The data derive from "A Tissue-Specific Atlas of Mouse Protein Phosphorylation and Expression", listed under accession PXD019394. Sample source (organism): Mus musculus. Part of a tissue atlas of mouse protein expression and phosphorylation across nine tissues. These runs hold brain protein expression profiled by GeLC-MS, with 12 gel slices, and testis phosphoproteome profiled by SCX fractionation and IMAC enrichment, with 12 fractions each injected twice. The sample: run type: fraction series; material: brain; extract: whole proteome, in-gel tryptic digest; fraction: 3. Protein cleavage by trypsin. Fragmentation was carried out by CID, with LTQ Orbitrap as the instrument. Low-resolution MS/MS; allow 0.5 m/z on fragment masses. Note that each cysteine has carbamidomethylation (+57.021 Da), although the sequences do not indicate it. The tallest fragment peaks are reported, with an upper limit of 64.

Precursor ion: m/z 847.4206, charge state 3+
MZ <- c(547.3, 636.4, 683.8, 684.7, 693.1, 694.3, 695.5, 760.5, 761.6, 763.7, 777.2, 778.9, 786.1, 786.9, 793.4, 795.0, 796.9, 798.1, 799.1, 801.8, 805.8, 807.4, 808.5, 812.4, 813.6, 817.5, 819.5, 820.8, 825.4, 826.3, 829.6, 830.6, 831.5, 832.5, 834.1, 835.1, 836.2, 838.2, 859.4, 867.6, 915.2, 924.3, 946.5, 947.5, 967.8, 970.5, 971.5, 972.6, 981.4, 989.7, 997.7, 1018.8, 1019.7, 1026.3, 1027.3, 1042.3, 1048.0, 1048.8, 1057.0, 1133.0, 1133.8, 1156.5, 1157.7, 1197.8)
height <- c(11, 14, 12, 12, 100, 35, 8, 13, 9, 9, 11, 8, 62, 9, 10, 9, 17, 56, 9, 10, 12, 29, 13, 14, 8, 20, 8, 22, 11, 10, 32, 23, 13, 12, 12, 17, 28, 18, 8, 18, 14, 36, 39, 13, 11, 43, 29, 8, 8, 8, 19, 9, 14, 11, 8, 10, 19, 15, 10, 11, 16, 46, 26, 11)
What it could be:
- RGEMETLEPNNLWYLFTGLEK (confidence 0.99)
PTMs: none | Precursor error: -0.7 ppm | Intensity explained: 53% | Cleavages seen: 11 of 20 | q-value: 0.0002 | From protein: Netrin receptor DCC (Dcc, P70211) | Residues: 668-688 | Taxon: Mus musculus
Assignments: 547.3 [y5], 636.4 [b11++], 693.1 [b12++], 694.3 [y6], 695.5 [y6 iso1], 786.1 [b13++], 798.1 [y13++], 807.4 [y7], 808.5 [y7 iso1], 817.5 [b7], 867.6 [b14++], 924.3 [b15++], 946.5 [b8], 947.5 [b8 iso1], 970.5 [y8], 971.5 [y8 iso1], 997.7 [b16++], 1048.0 [b17++], 1133.0 [b19++], 1156.5 [y9], 1197.8 [b20++]